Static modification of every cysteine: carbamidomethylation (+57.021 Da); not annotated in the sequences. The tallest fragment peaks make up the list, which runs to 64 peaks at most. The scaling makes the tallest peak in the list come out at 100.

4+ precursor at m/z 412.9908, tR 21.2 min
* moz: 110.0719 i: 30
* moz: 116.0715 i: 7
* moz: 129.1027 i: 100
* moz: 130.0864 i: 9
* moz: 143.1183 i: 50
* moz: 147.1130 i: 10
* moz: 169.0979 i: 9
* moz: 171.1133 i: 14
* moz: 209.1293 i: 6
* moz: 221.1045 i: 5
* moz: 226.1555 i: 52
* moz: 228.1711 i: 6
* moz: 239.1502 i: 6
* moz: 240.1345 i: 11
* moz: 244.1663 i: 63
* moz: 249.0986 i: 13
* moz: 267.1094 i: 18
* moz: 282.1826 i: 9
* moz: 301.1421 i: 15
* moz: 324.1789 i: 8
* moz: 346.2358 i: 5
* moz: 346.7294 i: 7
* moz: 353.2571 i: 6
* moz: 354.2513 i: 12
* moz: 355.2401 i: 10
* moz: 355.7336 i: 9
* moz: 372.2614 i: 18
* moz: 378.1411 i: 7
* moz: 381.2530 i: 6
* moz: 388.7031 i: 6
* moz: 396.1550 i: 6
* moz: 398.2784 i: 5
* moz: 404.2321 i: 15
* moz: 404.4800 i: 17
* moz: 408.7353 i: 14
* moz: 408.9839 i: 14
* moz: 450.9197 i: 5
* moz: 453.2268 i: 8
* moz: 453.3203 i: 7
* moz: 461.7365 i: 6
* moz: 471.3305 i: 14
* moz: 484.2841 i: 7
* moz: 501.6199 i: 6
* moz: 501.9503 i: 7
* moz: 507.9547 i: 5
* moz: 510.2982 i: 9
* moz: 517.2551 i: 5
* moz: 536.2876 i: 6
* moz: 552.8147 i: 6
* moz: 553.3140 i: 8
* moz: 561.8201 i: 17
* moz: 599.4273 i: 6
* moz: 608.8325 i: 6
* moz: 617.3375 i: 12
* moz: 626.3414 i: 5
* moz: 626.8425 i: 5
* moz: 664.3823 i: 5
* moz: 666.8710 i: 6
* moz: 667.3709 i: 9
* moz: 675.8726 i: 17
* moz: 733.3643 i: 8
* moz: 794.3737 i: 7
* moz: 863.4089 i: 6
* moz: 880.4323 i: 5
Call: KGIVEHEEQKVKPK (99%)
Mods: none; Formula: C73H125N21O22; Theoretical neutral mass: 1647.9308 Da; Matched intensity: 82%; Bond coverage: 10 of 13
Peaks accounted for: 129.1027 (y1-H2O), 244.1663 (y2), 226.1555 (y2-H2O), 143.1183 (internal-GI-CO), 110.0719 (immonium H), 372.2614 (y3), 267.1094 (internal-EH), 675.8726 (y11^2+), 561.8201 (y9^2+), 171.1133 (internal-GI), 408.9839 (precursor-NH3^4+ 13C), 471.3305 (y4), 408.7353 (precursor-NH3^4+), 249.0986 (internal-EH-H2O), 354.2513 (y3-H2O), 617.3375 (y10-H2O^2+), 147.1130 (y1), 355.2401 (y3-NH3), 510.2982 (b5-NH3), 355.7336 (y6-NH3^2+), 282.1826 (b3-NH3), 667.3709 (y11-NH3^2+), 130.0864 (y1-NH3), 169.0979 (b2-NH3), 324.1789 (b6-NH3^2+), 453.2268 (b8-NH3^2+), 553.3140 (y9-NH3^2+), 501.9503 (b13^3+ 13C), 378.1411 (internal-EHE-H2O), 484.2841 (y8-H2O^2+), 453.3203 (y4-H2O), 666.8710 (y11-H2O^2+), 396.1550 (internal-EHE), 599.4273 (y5), 552.8147 (y9-H2O^2+), 388.7031 (b7-NH3^2+), 501.6199 (b13^3+), 381.2530 (b4-NH3), 461.7365 (b8^2+), 228.1711 (internal-KV), 626.8425 (y10^2+ 13C), 626.3414 (y10^2+), 450.9197 (y11^3+), 664.3823 (b6), 517.2551 (b9-NH3^2+), 398.2784 (b4)

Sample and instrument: The sample comes from Homo sapiens. Cleaved with trypsin. Frag. method: HCD.